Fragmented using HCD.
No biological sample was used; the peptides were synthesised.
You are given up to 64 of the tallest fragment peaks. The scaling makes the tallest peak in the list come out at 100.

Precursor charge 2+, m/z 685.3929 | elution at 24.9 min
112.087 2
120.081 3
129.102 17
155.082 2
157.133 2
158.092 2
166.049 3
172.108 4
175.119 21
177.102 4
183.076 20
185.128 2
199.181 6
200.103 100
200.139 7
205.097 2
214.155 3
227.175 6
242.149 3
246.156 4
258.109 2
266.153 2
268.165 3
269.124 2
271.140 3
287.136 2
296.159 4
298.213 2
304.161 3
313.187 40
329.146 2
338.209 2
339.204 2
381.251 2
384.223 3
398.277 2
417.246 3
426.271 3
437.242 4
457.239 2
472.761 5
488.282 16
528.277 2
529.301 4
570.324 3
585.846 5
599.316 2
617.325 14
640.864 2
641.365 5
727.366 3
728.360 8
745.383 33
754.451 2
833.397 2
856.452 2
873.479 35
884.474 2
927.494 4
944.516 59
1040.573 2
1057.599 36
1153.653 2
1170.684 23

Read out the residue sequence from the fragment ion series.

Charge 2+ and m/z 685.3929 put the neutral mass of the precursor at 1368.771 Da.

From the C-terminus, the y series, with water plus one proton (19.018) as its origin:
y1 175.119: +156.101 = R
y2 304.161: +129.042 = E
y3 417.246: +113.085 = L/I
y4 488.282: +71.036 = A
y5 617.325: +129.043 = E
y6 745.383: +128.058 = Q
y7 873.479: +128.096 = K
y8 944.516: +71.037 = A
y9 1057.599: +113.083 = L/I
y10 1170.684: +113.085 = L/I
Gap from the last y ion to MH+: 199.09 = a gap consistent with A + Q

b ladder (N-terminus first), start = proton (1.007):
b2 200.103: +199.096 = a gap consistent with A + Q
b3 313.187: +113.084 = L/I
b4 426.271: +113.084 = L/I

What the steps support is (199.096 Da)LLAKQEALER; they leave the rest open. L = Leu or Ile.

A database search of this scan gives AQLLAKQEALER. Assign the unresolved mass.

199.096 Da is AQ, whose residues add up to 199.096.
The whole peptide comes to 1368.773 Da, against 1368.771 measured.

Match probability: 99%
Fragment annotation:
- imm R-17, 112.09
- internal LA-28, 157.13
- y1-17, 158.09
- a2, 172.11
- y1, 175.12
- b2-17, 183.08
- internal LA, 185.13
- internal LL-28, 199.18
- b2, 200.10
- internal AK, 200.14
- internal QL-28, 214.16
- internal LL, 227.18
- internal QL, 242.15
- internal QE, 258.11
- y2-17, 287.14
- b3-17, 296.16
- internal LLA, 298.21
- y2, 304.16
- b3, 313.19
- internal QEA, 329.15
- a4, 398.28
- y3, 417.25
- b4, 426.27
- y7^2, 437.24
- internal AKQE, 457.24
- y8^2, 472.76
- y4, 488.28
- y9^2, 529.30
- y10^2, 585.85
- y5-18, 599.32
- y5, 617.33
- y11-18^2, 640.86
- y11-17^2, 641.37
- y6-18, 727.37
- y6-17, 728.36
- y6, 745.38
- y7-17, 856.45
- y7, 873.48
- y8-17, 927.49
- y8, 944.52
- y9-17, 1040.57
- y9, 1057.60
- y10-17, 1153.65
- y10, 1170.68